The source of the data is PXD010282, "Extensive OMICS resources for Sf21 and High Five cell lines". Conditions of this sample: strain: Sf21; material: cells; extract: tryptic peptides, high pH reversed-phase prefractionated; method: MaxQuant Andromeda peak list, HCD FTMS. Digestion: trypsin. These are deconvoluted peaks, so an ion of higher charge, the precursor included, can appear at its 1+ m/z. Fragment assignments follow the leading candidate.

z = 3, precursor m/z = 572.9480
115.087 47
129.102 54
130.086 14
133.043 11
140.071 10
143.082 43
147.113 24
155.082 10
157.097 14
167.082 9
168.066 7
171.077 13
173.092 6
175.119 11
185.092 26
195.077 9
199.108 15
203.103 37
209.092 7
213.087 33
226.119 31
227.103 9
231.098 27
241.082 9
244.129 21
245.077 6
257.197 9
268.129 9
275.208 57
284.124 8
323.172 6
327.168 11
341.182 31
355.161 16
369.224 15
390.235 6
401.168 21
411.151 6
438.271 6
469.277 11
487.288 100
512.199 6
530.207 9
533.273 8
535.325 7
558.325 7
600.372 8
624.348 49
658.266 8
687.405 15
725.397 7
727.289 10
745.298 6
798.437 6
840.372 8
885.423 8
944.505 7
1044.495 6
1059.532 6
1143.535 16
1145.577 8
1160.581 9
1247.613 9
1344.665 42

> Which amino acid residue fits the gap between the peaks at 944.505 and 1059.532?
It works out to 115.027, which fits aspartate (D) (residue mass 115.027).

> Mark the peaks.
115.087 [a2], 129.102 [y1-H2O], 130.086 [y1-NH3], 143.082 [b2], 147.113 [y1], 155.082 [AT-H2O internal], 157.097 [PS-CO internal], 167.082 [PS-H2O internal], 173.092 [AT internal], 185.092 [PS internal], 199.108 [EP-CO internal], 203.103 [TE-CO internal], 209.092 [EP-H2O internal], 213.087 [PD internal], 226.119 [b3-H2O], 227.103 [EP internal], 231.098 [TE internal], 244.129 [b3], 245.077 [DE internal], 257.197 [y2-H2O], 275.208 [y2], 341.182 [PDK internal], 355.161 [b4-H2O], 390.235 [y3], 401.168 [PSTD internal], 469.277 [y4-H2O], 487.288 [y4], 530.207 [PSTDE internal], 600.372 [y5], 658.266 [PSTDEQ internal], 687.405 [y6], 798.437 [y7-NH3], 944.505 [y8], 1059.532 [y9], 1160.581 [y10], 1247.613 [y11], 1344.665 [y12]

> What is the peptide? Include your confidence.
AATEPSTDEQSIPDKK (prob. 0.99)

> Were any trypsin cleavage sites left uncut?
The chain stayed uncut after K15, which makes 1.

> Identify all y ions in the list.
y1, y2, y3, y4, y5, y6, y8, y9, y10, y11 and y12.

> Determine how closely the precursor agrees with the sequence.
Calculated m/z: 572.9477; error: +0.5 ppm.